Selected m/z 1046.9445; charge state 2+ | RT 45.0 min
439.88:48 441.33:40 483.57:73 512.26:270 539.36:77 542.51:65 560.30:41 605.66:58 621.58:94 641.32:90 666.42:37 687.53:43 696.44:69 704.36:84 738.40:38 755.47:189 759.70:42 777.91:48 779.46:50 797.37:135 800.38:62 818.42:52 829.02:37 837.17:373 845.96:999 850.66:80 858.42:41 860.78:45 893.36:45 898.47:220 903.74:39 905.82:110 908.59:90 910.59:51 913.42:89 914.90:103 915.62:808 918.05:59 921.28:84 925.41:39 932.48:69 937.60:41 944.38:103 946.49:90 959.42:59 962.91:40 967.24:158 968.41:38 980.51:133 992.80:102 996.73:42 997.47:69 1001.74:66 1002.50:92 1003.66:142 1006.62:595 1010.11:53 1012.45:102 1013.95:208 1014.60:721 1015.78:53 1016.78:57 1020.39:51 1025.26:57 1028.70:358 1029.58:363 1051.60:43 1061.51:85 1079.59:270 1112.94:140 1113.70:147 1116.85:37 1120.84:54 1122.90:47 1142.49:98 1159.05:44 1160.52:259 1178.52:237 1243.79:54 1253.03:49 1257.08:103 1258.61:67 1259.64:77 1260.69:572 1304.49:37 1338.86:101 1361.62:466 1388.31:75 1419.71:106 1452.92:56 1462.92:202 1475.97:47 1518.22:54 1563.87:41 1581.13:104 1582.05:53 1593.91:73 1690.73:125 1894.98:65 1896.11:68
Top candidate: SADEPMTTFVVC(+57.02)NEC(+57.02)GNR(+6.02)
Chance of being right: 99%
Modified residues: carbamidomethylation on C12, carbamidomethylation on C15 and a heavy SILAC label on R18 | Chemical formula: C77[13C]6H131N25O32S3 | Theoretical neutral mass: 2091.8755 Da | Mass error: -0.5 ppm | Intensity explained: 56% | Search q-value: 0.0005
Peak annotations: 512.26 is y4; 641.32 is y5; 755.47 is y6; 915.62 is y7; 1014.60 is y8; 1113.70 is y9; 1260.69 is y10; 1361.62 is y11; 1462.92 is y12; 1593.91 is y13; 797.37 is y13(2+); 1690.73 is y14; 845.96 is y14(2+); 910.59 is y15(2+); 1003.66 is y17(2+); 980.51 is b9; 1079.59 is b10; 1178.52 is b11; 1338.86 is b12; 1452.92 is b13; 738.40 is y6-17; 898.47 is y7-17; 997.47 is y8-17; 1243.79 is y10-17; 837.17 is y14-18(2+); 1061.51 is b10-18; 1160.52 is b11-18; 1563.87 is b14-18; 1894.98 is b17-18; 704.36 is a7; 1051.60 is a10; 1015.78 is y8+i; 1896.11 is b17-18+i

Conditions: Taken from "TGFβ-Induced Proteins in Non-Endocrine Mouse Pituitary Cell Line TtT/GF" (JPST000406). Sample from Mus musculus. Recorded for this sample: strain: TtT/GF; material: cultured cells; silac mix: vehicle (light) and TGFβ (heavy); fraction: fraction 2. Digestion was done with trypsin. Spectrometer: LTQ Orbitrap. Fragments were measured at unit resolution, so match them within 0.5 m/z.